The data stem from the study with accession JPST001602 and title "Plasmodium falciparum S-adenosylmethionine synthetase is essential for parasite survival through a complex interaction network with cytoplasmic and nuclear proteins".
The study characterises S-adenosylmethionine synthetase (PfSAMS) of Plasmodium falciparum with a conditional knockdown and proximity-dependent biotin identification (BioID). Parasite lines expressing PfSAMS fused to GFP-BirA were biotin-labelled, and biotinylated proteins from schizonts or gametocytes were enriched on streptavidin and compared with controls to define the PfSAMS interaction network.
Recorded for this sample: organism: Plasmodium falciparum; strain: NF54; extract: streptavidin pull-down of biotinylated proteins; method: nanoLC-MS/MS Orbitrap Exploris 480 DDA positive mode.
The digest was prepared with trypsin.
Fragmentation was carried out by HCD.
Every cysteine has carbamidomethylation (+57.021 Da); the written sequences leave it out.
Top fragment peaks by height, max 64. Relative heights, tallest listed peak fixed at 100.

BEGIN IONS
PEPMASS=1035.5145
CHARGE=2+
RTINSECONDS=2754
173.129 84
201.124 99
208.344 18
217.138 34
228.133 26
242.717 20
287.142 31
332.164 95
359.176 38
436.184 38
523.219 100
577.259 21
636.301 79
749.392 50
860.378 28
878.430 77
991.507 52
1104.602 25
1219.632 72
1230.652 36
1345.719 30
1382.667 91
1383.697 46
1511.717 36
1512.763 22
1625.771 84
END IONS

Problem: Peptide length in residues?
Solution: Number of residues: 17.

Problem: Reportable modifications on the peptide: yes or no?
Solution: None to report.

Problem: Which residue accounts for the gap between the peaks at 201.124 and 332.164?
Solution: The gap amounts to 131.040; the matching residue is methionine (M) at residue mass 131.040.

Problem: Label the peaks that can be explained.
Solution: 436.184 is y3+, 523.219 is y4+, 636.301 is y5+, 749.392 is y6+, 878.430 is y7+, 991.507 is y8+, 1104.602 is y9+, 1219.632 is y10+, 1382.667 is y11+, 1511.717 is y12+, 1625.771 is y13+, 201.124 is b2+, 332.164 is b3+, 173.129 is a2+, 228.133 is internal LN, 359.176 is internal MLN

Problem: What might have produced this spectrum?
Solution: SIMLNEYDLLEILSCEK (0.99)

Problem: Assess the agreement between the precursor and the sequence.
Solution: From the calculated m/z, 1035.5103, an error of +4.0 ppm follows.

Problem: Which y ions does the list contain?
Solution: y3, y4, y5, y6, y7, y8, y9, y10, y11, y12 and y13.

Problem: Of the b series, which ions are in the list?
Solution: b2 and b3.